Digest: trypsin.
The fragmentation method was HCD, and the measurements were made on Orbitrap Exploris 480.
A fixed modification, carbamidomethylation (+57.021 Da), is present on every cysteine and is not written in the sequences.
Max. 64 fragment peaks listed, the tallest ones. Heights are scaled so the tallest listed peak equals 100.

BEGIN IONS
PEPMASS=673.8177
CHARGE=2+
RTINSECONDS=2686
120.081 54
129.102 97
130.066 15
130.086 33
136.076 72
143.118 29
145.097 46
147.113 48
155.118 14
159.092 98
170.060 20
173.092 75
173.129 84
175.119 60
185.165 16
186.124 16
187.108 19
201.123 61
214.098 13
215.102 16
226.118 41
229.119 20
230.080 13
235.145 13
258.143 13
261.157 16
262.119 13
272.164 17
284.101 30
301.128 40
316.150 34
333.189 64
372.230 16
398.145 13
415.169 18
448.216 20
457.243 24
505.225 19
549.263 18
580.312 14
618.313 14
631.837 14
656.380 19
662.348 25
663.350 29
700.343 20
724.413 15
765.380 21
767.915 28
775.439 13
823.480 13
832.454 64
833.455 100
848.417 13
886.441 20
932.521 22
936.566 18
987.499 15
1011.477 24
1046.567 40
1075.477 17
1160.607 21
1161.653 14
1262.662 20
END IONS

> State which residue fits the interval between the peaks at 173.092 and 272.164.
The distance between the peaks is 99.072, which fits the residue mass of valine (V), 99.068.

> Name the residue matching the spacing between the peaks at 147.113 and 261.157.
The gap comes to 114.044. The residue that fits is asparagine (N), residue mass 114.043.

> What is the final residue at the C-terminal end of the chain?
K (lysine).

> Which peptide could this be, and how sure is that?
TAVYM[+15.9949]FVEENK (secure, 99%)

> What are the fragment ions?
immonium F 120.081, y1-H2O+ 129.102, y1-NH3+ 130.086, immonium Y 136.076, a2+ 145.097, y1+ 147.113, b2+ 173.092, y2+ 261.157, b3+ 272.164, y5+ 618.313, y6+ 765.380, y7-CH4SO+ 848.417, y8-CH4SO+ 1011.477, y8+ 1075.477